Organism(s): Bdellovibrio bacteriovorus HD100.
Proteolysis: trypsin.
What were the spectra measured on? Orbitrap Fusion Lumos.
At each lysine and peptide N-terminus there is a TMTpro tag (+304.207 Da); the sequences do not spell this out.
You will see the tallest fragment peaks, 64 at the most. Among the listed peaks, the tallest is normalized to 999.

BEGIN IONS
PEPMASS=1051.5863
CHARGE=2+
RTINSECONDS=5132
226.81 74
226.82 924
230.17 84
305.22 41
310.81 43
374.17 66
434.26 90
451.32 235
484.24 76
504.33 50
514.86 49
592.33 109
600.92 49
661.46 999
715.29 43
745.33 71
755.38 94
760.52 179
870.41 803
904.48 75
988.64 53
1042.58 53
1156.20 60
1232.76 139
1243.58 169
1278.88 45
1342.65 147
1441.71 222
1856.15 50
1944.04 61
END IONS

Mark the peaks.
451.32 is y1+, 661.46 is y3+, 760.52 is y4+, 988.64 is y6+, 1232.76 is y8+, 434.26 is b1+, 592.33 is b3+, 755.38 is b4+, 870.41 is b5+, 1243.58 is b8+, 1342.65 is b9+, 1441.71 is b10+, 1042.58 is prec-H2O++, 374.17 is int PFE, 305.22 is tag ion

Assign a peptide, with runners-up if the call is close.
EGTYDPFEVVPLK (secure, 99%)

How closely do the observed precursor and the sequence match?
Theoretical m/z 1051.5869; mass error -0.6 ppm.

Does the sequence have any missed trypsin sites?
No site was missed.